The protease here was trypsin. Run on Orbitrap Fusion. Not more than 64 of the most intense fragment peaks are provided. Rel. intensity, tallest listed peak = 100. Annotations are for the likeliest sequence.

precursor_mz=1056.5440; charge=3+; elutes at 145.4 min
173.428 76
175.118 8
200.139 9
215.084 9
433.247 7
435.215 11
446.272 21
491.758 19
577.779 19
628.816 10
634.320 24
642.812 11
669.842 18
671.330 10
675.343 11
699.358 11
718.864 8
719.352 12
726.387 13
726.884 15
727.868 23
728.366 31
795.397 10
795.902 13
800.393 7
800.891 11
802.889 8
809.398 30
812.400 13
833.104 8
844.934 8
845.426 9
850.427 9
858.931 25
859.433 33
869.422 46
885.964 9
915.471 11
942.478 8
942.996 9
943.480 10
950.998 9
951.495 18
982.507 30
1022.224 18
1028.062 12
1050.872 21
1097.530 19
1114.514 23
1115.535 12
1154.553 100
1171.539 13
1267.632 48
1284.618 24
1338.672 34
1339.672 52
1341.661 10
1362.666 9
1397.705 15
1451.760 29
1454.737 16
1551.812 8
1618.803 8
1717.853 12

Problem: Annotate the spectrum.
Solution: 175.118: y1 +R | 446.272: y4 +SIA | 675.343: y6 +ND | 812.400: y7 +H | 869.422: y8 +G | 435.215: y8^2 | 982.507: y9 +I | 491.758: y9^2 | 1097.530: y10 +D | 1154.553: y11 +G | 577.779: y11^2 | 1267.632: y12 +I | 634.320: y12^2 | 1338.672: y13 +A | 669.842: y13^2 | 1451.760: y14 +L | 726.387: y14^2 | 885.964: y17^2 +GYV | 1114.514: b10 | 1171.539: b11 +G | 1284.618: b12 +I | 642.812: b12^2 | 1397.705: b13 +I | 699.358: b13^2 | 1454.737: b14 +G | 727.868: b14^2 | 809.398: b15^2 +Y | 858.931: b16^2 +V | 915.471: b17^2 +L | 950.998: b18^2 +A | 718.864: b14-18^2 | 719.352: b14-17^2 | 800.393: b15-18^2 | 800.891: b15-17^2 | 850.427: b16-17^2 | 200.139: a2 | 1050.872: p-17^3 | 433.247: IGYV internal | 726.884: y14^2 M+1 | 728.366: b14^2 M+1 | 859.433: b16^2 M+1 | 951.495: b18^2 M+1 | 1339.672: y13 M+1

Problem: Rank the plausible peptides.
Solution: NIDTIDRNGDGIIGYVLAIGDIGHNDSIAR
Chance of being right: 99%